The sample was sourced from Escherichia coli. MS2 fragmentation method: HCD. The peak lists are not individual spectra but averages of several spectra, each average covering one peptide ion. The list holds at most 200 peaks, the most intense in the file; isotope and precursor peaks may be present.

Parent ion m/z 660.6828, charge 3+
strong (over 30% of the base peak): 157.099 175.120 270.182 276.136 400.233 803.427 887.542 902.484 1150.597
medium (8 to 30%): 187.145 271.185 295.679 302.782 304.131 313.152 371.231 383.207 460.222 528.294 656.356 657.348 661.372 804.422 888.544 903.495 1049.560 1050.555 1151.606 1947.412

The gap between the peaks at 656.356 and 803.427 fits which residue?
The spacing of 147.071 matches phenylalanine (F), whose residue mass is 147.068.

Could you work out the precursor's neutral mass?
Using (m/z − 1.00728) × 3, the mass is 1979.027 Da.

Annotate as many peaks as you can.
| m/z | ion |
|---|---|
| 175.120 | y1 +R |
| 400.233 | y3 +PQ |
| 528.294 | y4 +Q |
| 656.356 | y5 +Q |
| 803.427 | y6 +F |
| 902.484 | y7 +V |
| 1049.560 | y8 +F |
| 1150.597 | y9 +T |
| 157.099 | b1 +[+43.0058]-L |
| 270.182 | b2 +L |
| 371.231 | b3 +T |
| 383.207 | y3-NH3 |
| 276.136 | internal-QF |
| 313.152 | internal-PSQ |
| 460.222 | internal-PSQF |
| 271.185 | b2 iso1 |
| 804.422 | y6 iso1 |
| 903.495 | y7 iso1 |
| 1050.555 | y8 iso1 |
| 1151.606 | y9 iso1 |

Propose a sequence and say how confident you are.
[+43.0058]-LLTPSQFTFVFQQPQR
Assignment confidence: 99%